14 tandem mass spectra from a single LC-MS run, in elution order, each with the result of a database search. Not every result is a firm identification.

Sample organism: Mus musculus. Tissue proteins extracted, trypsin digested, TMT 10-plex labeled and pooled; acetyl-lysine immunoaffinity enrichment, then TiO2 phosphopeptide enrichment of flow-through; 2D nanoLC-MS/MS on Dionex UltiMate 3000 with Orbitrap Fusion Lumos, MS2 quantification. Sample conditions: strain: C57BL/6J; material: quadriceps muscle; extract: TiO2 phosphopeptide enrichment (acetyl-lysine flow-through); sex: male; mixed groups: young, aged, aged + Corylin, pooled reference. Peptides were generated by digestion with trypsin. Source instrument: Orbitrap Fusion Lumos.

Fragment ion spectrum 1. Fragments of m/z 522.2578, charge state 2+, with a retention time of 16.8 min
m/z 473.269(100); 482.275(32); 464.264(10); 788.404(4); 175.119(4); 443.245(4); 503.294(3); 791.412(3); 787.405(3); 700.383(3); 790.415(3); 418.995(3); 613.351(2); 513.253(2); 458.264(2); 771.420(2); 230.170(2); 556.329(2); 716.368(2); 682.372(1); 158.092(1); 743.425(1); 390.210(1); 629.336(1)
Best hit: [+229.1629]-SGS[+79.9663]LGSAR
ID confidence: uncertain
Not ruled out: [+229.1629]-S[+79.9663]GSLGSAR - uncertain
Peaks accounted for (best match):
ion	m/z
y1-17	158.092
y1	175.119
whole tag	230.170
y4	390.210
b3-98	443.245
precursor-98^2	473.269
y5	503.294
precursor-18^2	513.253
b4-98	556.329
b5-98	613.351
y7-98	629.336
b6-98	700.383
b7-98	771.420

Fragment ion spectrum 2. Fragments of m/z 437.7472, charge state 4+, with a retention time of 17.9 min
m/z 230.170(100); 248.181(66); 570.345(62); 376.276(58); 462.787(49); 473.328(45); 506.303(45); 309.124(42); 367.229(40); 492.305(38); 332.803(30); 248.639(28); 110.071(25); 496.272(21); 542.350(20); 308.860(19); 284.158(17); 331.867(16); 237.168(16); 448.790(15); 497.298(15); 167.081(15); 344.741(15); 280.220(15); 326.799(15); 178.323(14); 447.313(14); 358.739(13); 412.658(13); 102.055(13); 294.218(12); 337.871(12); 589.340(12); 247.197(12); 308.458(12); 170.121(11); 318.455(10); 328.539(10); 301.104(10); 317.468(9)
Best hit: [+229.1629]-HEAK[+229.1629]SPS[+79.9663]PK[+229.1629]
ID confidence: probable
Not ruled out: [+229.1629]-HEAK[+229.1629]S[+79.9663]PSPK[+229.1629] - outside chance
Formula: C66[13C]12H130N16[15N]3O23P
Mass error: -2.4 ppm
Residues the ladder does not order: P6-S7
Peaks accounted for (best match):
ion	m/z
immonium E	102.055
immonium H	110.071
whole tag	230.170
y2^2	237.168
b2^2	248.639
b3^2	284.158
b4^3	308.860
b5^3	337.871
b1	367.229
y1	376.276
b4^2	462.787
y2	473.328
b2	496.272
b5-18^2	497.298
b5^2	506.303
y3-98	542.350
b7-98^2	589.340

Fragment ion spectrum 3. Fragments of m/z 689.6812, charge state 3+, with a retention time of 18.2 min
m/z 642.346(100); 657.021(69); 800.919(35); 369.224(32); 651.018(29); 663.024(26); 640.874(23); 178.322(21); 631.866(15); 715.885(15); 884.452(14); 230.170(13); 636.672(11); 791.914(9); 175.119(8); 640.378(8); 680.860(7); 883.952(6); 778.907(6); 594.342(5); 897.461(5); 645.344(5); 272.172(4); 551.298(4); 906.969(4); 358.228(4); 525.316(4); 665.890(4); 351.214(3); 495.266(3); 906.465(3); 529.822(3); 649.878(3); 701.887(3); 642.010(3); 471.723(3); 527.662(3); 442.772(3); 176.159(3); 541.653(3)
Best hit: [+229.1629]-QQTNK[+229.1629]ENETS[+79.9663]PPR
ID confidence: probable
Formula: C77[13C]8H142N23[15N]2O32P
Mass error: +0.9 ppm
Residues the ladder does not order: Q2-K5, N7-E8, T9-S10
Peaks accounted for:
ion	m/z
y1	175.119
whole tag	230.170
y2	272.172
y3-18	351.214
b1	358.228
y3	369.224
b5^2	529.822
b6^2	594.342
precursor-98^3	657.021
b8^2	715.885
b10-98^2	800.919

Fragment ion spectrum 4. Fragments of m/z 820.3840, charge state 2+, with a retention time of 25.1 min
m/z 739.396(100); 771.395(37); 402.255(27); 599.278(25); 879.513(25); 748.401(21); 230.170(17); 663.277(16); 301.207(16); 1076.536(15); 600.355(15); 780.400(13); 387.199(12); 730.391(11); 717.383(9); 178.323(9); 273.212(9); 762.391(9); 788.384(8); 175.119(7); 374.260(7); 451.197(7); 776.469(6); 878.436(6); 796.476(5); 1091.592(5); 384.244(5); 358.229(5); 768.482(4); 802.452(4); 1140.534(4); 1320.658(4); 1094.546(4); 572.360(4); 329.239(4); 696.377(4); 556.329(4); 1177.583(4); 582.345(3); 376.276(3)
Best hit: [+229.1629]-ATPTPVT[+79.9663]PDM[+15.9949]ER
ID confidence: secure
Formula: C63[13C]4H112N16[15N]O26PS
Mass error: +0.4 ppm
Residues the ladder does not order: P3-T4, P5-V6, P8-D9, M10-E11
Peaks accounted for:
ion	m/z
y1	175.119
whole tag	230.170
a1	273.212
b1	301.207
a2	374.260
b2-18	384.244
y3-64	387.199
b2	402.255
y3	451.197
a4	572.360
b4-18	582.345
y5-64	599.278
b4	600.355
y5	663.277
a6	768.482
precursor-98^2	771.395
precursor-64^2	788.384
b6	796.476
b7-98	879.513
b9-98	1091.592
y10-98	1140.534

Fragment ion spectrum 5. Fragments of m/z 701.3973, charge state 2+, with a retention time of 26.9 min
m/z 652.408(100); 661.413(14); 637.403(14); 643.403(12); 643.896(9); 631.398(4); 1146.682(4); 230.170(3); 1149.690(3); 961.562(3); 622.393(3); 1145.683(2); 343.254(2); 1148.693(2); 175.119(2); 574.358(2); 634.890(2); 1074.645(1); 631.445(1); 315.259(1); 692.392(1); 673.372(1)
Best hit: [+229.1629]-LS[+79.9663]SSSK[+229.1629]VR
ID confidence: outside chance
Not ruled out: [+229.1629]-LSSSS[+79.9663]K[+229.1629]VR - outside chance; [+229.1629]-LSS[+79.9663]SSK[+229.1629]VR - outside chance; [+229.1629]-LSSS[+79.9663]SK[+229.1629]VR - outside chance
Peaks accounted for (best match):
ion	m/z
y1	175.119
whole tag	230.170
a1	315.259
b1	343.254
SSK[+229.1629]V internal	631.398
y3	631.445
precursor-98^2	652.408
b5-98	673.372
precursor-18^2	692.392
y7-98	961.562

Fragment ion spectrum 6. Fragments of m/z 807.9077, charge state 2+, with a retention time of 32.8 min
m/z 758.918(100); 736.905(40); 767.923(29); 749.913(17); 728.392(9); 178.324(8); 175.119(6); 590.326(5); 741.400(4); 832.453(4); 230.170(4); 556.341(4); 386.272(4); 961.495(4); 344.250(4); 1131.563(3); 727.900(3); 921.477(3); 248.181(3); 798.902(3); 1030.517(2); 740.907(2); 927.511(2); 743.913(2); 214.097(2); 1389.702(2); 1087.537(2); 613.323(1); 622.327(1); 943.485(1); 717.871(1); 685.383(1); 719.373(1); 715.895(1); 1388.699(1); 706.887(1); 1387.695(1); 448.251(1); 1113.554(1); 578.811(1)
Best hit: [+229.1629]-RTS[+79.9663]ELEAASSVR
ID confidence: probable
Not ruled out: [+229.1629]-RT[+79.9663]SELEAASSVR - outside chance
Formula: C60[13C]4H113N19[15N]O26P
Mass error: +1.9 ppm
Residues the ladder does not order: T2-S3, S9-V11
Peaks accounted for (best match):
ion	m/z
y1	175.119
whole tag	230.170
b1	386.272
y4	448.251
b3-98	556.341
b9-98^2	578.811
y6	590.326
b10-98^2	622.327
b4-98	685.383
y7	719.373
precursor-98^2	758.918
precursor-18^2	798.902
y8	832.453
b6-98	927.511
y9-18	943.485
y9	961.495
y10-98	1030.517
y11-98	1131.563

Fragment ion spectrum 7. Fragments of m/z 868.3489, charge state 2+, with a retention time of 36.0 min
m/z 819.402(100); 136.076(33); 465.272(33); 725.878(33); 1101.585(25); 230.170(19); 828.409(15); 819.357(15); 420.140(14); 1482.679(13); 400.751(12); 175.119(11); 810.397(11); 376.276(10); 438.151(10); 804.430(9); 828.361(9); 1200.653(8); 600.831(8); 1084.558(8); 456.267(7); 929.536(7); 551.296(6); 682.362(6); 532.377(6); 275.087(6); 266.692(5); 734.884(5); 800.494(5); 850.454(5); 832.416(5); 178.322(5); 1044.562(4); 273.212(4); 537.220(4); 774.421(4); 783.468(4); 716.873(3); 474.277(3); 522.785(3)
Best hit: [+229.1629]-NC[+45.9877]ES[+79.9663]DTEENIAR
ID confidence: uncertain
Peaks accounted for:
ion	m/z
y1	175.119
whole tag	230.170
precursor-98^2	819.357
y7	832.416

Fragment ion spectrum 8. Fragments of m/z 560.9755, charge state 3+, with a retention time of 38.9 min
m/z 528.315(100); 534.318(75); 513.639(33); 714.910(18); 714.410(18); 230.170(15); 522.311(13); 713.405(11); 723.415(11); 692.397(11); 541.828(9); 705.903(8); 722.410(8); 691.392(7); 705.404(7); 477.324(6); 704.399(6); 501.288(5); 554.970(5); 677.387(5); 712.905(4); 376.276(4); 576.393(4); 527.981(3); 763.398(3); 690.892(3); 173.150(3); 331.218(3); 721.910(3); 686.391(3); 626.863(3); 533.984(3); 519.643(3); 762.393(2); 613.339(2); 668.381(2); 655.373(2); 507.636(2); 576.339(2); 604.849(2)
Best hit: [+229.1629]-TTS[+79.9663]C[+45.9877]K[+229.1629]VTK[+229.1629]
ID confidence: probable
Not ruled out: [+229.1629]-TT[+79.9663]SC[+45.9877]K[+229.1629]VTK[+229.1629] - outside chance
Formula: C60[13C]12H129N13[15N]3O22PS2
Mass error: +5.2 ppm
Residues the ladder does not order: T2-S3, C4-K5
Peaks accounted for (best match):
ion	m/z
whole tag	230.170
b1	331.218
y1	376.276
y2	477.324
b3-98	501.288
precursor-98^3	528.315
y5^2	541.828
precursor-18^3	554.970
y6-98^2	576.339
y3	576.393
y7-98^2	626.863

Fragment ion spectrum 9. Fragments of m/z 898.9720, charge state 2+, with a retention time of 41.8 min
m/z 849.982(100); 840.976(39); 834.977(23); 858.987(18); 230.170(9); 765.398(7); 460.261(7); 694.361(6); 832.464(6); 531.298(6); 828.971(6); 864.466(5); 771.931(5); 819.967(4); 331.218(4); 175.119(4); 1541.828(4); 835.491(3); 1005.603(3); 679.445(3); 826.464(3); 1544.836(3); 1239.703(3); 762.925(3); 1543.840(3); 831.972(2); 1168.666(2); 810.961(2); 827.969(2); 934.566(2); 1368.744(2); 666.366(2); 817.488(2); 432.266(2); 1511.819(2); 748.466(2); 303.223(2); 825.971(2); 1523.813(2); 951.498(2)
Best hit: [+229.1629]-TEAYAVSS[+79.9663]FK[+229.1629]R
ID confidence: secure
Formula: C72[13C]8H128N17[15N]2O25P
Mass error: +1.1 ppm
Residues the ladder does not order: F9-K10
Peaks accounted for:
ion	m/z
y1	175.119
whole tag	230.170
a1	303.223
b1	331.218
a2	432.266
b2	460.261
b3	531.298
a4	666.366
y3	679.445
b4	694.361
y4-98	748.466
b10-98^2	762.925
b5	765.398
y5-98	835.491
precursor-98^2	849.982
b6	864.466
y6-98	934.566
b7	951.498
y7-98	1005.603
y8-98	1168.666
y9-98	1239.703
y10-98	1368.744

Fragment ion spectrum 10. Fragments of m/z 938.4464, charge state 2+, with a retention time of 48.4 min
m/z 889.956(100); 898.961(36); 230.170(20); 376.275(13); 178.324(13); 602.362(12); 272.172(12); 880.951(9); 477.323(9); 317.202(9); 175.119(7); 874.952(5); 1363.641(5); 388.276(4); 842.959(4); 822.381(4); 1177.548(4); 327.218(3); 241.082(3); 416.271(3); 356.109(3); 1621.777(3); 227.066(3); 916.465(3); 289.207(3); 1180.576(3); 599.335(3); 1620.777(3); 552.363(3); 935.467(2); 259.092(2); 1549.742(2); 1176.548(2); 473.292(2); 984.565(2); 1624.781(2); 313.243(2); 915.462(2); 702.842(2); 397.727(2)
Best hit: [+229.1629]-SVGGS[+79.9663]GGGSFGDNLVTR
ID confidence: uncertain
Not ruled out: [+229.1629]-SVGGSGGGS[+79.9663]FGDNLVTR - outside chance
Peaks accounted for (best match):
ion	m/z
y1	175.119
whole tag	230.170
a1	289.207
b1	317.202
a2	388.276
b2	416.271
b3	473.292
b5-98	599.335
y5	602.362
b12-98	1176.548

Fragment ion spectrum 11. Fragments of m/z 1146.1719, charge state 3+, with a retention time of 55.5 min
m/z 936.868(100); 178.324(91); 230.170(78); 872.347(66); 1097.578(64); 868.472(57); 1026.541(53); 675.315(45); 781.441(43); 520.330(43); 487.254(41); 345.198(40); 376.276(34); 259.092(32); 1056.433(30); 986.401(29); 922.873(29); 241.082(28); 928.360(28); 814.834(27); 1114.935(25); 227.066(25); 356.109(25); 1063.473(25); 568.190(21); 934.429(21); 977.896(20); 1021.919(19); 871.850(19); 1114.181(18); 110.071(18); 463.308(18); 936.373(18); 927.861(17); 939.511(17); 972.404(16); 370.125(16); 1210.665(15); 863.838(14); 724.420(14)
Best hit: [+229.1629]-DSQDTSAEQS[+79.9663]DHDDEVASLASASGGFGSK[+229.1629]
ID confidence: secure
Formula: C131[13C]8H217N36[15N]2O61P
Mass error: -1.6 ppm
Residues the ladder does not order: S2-D4, T5-A7, Q9-S18, G25-F26
Peaks accounted for:
ion	m/z
immonium H	110.071
whole tag	230.170
b1	345.198
y1	376.276
y2	463.308
y3	520.330
b4	675.315
y5	724.420
y6	781.441
y7	868.472
b14-98^2	871.850
b7	934.429
b15-98^2	936.373
y8	939.511
y9	1026.541
b8	1063.473
y10	1097.578
y11	1210.665

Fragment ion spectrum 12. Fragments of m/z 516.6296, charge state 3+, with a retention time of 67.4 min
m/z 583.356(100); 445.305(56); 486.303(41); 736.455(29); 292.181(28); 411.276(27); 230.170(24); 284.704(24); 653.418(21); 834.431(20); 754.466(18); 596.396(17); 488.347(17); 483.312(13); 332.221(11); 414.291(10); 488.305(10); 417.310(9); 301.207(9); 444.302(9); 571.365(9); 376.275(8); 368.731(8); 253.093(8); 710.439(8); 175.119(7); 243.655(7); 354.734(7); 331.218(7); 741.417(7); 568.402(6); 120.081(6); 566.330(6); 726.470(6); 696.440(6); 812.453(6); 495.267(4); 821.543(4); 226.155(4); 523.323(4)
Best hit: [+229.1629]-ALS[+79.9663]LGTIPPLTR
ID confidence: secure
Formula: C64[13C]4H120N16[15N]O21P
Mass error: -1.1 ppm
Residues the ladder does not order: S3-T6, P9-T11
Peaks accounted for:
ion	m/z
y1	175.119
whole tag	230.170
y4^2	243.655
y5^2	292.181
b1	301.207
b2	414.291
b3-98	483.312
y4	486.303
y5-17	566.330
y5	583.356
b4-98	596.396
b5-98	653.418
y6	696.440
b6-98	754.466
b6-18	834.431

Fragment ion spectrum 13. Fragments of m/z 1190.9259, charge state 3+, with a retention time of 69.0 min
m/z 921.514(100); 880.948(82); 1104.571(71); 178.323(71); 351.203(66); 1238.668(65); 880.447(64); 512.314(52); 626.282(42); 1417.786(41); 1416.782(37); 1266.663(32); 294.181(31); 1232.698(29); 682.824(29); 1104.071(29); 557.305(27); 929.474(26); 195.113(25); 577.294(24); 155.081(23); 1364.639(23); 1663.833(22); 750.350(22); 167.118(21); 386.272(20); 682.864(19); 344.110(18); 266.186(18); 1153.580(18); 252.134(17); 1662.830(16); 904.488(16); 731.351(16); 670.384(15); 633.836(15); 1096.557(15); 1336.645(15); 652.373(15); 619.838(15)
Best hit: [+229.1629]-RGS[+79.9663]GTPEAEGLPPVGPPPC[+45.9877]PSPTLPGPLPTPSR
ID confidence: favoured
Not ruled out: [+229.1629]-RGSGT[+79.9663]PEAEGLPPVGPPPC[+45.9877]PSPTLPGPLPTPSR - outside chance
Peaks accounted for (best match):
ion	m/z
GP internal	155.081
PP-28 internal	167.118
PP internal	195.113
GPP internal	252.134
PPV internal	294.181
PPC[+45.9877] internal	344.110
PPVG internal	351.203
b1	386.272
b3-98	512.314
y5	557.305
b10-98^2	577.294
b10^2	626.282
b11-98^2	633.836
y6-18	652.373
y6	670.384
b11^2	682.824
b12^2	731.351
b5-18	750.350
y17^2	880.447
y17^2 13C	880.948
y9-17	904.488
y9	921.514
b9-98	1096.557
y22^2	1104.071
y22^2 13C	1104.571
b10-98	1153.580
y12	1232.698
b11-98	1266.663
a11	1336.645
b11	1364.639
y14	1416.782
y14 13C	1417.786
y16	1662.830
y16 13C	1663.833

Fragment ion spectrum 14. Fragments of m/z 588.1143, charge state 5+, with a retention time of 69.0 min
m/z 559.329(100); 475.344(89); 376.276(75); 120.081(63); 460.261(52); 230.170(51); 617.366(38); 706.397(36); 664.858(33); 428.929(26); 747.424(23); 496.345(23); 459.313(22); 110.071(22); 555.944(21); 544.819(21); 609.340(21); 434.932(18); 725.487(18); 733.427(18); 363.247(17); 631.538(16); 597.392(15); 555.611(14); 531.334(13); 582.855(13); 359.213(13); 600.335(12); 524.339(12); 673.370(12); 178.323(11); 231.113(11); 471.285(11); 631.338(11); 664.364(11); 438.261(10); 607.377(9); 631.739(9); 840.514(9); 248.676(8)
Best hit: [+229.1629]-ETVFTK[+229.1629]S[+79.9663]PYQEFTDHLVK[+229.1629]
ID confidence: secure
Formula: C124[13C]12H210N26[15N]3O40P
Mass error: +0.3 ppm
Residues the ladder does not order: T5-K6, S7-Y9, H15-L16
Peaks accounted for:
ion	m/z
immonium H	110.071
immonium F	120.081
whole tag	230.170
b1	359.213
y4^2	363.247
y1	376.276
TK[+229.1629] internal	459.313
b2	460.261
y6^2	471.285
y2	475.344
a3	531.334
y7^2	544.819
b3	559.329
b6^2	582.855
y8-18^2	600.335
y8^2	609.340
b7-98^2	617.366
y9-18^2	664.364
y9-17^2	664.858
y9^2	673.370
b4	706.397
y4	725.487
b9-98^2	747.424
y5	840.514